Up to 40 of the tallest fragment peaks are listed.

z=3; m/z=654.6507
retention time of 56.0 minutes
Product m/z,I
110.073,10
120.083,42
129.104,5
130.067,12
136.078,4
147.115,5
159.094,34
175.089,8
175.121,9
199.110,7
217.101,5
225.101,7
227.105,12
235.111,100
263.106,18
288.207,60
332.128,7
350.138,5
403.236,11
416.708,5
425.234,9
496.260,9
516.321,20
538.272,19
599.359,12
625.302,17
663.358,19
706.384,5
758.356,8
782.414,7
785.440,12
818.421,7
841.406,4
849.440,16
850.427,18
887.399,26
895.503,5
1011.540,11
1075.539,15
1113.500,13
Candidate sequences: {"DFSLSHAEPEWM[+15.9949]LDLR": "99%"}
Mods: oxidation on M12
Share of listed intensity explained: 85%
Bonds covered: 10 of 15
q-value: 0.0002
Neutral mass: 1960.930 Da
Stretches of unproven order: D1-F2, L4-A7, P9-E10
Ions assigned: 235.11 a2; 288.21 y2; 120.08 imm F; 159.09 imm W; 887.40 b8; 516.32 y4; 538.27 y8++; 663.36 y5; 850.43 y14++; 263.11 b2; 849.44 y6; 1075.54 y8; 1113.50 b10; 227.11 internal-EP; 599.36 y5-CH4SO; 785.44 y6-CH4SO; 403.24 y3; 1011.54 y8-CH4SO; 110.07 imm H; 175.12 y1; 758.36 b7; 818.42 y14-CH4SO++; 199.11 internal-EP-CO; 332.13 b3-H2O; 225.10 internal-SH; 350.14 b3; 416.71 y6-NH3++

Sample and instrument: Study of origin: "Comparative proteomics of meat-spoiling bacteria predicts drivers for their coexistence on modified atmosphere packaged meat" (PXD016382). Experimental condition: material: bacterial cells; medium: meat simulation medium; time: exponential growth phase. The sample was digested using trypsin. The instrument was Q Exactive HF-X, and the fragmentation method was HCD.